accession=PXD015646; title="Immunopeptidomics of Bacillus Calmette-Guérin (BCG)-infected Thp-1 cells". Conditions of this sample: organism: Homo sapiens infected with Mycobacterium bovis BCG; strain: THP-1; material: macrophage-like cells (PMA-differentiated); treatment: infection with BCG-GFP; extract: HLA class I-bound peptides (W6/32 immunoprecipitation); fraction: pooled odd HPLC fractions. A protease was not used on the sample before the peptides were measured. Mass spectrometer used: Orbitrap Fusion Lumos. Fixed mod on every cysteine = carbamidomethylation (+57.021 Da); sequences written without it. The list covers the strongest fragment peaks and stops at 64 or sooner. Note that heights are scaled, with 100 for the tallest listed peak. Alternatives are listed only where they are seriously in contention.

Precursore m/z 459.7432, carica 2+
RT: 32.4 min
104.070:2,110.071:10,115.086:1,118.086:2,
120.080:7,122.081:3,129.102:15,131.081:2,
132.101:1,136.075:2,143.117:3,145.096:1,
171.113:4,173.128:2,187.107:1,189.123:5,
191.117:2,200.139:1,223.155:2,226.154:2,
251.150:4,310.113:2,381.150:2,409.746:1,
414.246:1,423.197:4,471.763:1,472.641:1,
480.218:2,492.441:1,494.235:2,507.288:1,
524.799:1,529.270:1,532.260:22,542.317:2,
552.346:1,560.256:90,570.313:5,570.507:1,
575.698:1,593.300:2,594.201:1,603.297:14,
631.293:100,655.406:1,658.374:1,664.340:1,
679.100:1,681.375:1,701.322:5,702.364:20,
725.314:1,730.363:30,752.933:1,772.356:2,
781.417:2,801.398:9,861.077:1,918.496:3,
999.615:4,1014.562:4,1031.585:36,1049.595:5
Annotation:
ion	m/z
y1 +V	118.086
y2 +A	189.123
y8	781.417
b2 +HL	251.150
b4 +DG	423.197
b5 +H	560.256
b6 +A	631.293
b7 +V	730.363
b8 +A	801.398
y2-18	171.113
a2	223.155
a5	532.260
a6	603.297
a7	702.364
DGH internal	310.113
DGHA internal	381.150
H immonium	110.071
Hits:
* HLDGHAVAV, probability 99%
Chemical formula: C40H63N13O12; Monoisotopic mass: 917.4719 Da; Share of listed intensity explained: 69%; Bonds covered: 7 of 8; Source protein: Kelch-like protein 11 (KLHL11, Q9NVR0); Order taken from the database: D3-G4